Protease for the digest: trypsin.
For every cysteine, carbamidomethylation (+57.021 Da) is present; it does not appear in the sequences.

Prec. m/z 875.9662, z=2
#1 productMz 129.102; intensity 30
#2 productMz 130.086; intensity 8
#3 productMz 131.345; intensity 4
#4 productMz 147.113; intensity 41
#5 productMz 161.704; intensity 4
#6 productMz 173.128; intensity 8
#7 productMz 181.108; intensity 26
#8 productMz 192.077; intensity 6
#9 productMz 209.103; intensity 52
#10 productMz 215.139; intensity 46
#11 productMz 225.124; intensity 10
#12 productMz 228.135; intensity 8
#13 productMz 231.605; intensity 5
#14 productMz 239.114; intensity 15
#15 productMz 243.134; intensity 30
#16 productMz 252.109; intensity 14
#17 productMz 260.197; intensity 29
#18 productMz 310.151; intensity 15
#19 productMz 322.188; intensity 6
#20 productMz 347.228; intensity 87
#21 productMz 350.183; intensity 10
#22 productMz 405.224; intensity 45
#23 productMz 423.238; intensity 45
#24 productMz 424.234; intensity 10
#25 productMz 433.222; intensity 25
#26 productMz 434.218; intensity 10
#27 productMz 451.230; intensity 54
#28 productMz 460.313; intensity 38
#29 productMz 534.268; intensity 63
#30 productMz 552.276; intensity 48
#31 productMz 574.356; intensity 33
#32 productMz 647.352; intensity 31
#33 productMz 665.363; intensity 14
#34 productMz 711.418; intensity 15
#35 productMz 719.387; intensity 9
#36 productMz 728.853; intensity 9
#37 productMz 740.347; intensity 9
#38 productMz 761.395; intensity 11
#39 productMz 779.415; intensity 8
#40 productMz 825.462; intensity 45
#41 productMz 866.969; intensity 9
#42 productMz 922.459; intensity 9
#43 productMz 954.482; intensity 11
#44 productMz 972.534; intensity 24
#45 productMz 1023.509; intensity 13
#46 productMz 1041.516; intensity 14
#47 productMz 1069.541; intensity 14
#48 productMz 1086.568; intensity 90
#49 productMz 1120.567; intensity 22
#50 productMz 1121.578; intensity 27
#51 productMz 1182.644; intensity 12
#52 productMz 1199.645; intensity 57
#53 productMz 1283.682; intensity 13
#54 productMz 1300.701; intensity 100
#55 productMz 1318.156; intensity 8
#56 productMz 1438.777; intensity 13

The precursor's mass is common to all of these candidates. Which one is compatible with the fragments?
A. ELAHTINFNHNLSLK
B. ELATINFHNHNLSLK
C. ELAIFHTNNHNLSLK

Answer: A (ELAHTINFNHNLSLK). The counts of b and y ions that match are 16 for A, 9 for B and 9 for C.

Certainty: 99%
Fragment assignments: 129.102: y1-18, 130.086: y1-17, 147.113: y1, 181.108: internal-AH-28, 209.103: internal-AH, 215.139: a2, 225.124: b2-18, 228.135: internal-IN, 239.114: internal-HT, 243.134: b2, 252.109: internal-NH, 260.197: y2, 310.151: internal-AHT, 322.188: internal-LAH, 347.228: y3, 423.238: a4, 433.222: b4-18, 451.230: b4, 460.313: y4, 534.268: b5-18, 552.276: b5, 574.356: y5, 647.352: b6-18, 665.363: b6, 711.418: y6, 719.387: y12^2+, 761.395: b7-18, 825.462: y7, 972.534: y8, 1069.541: y9-17, 1086.568: y9, 1199.645: y10, 1283.682: y11-17, 1300.701: y11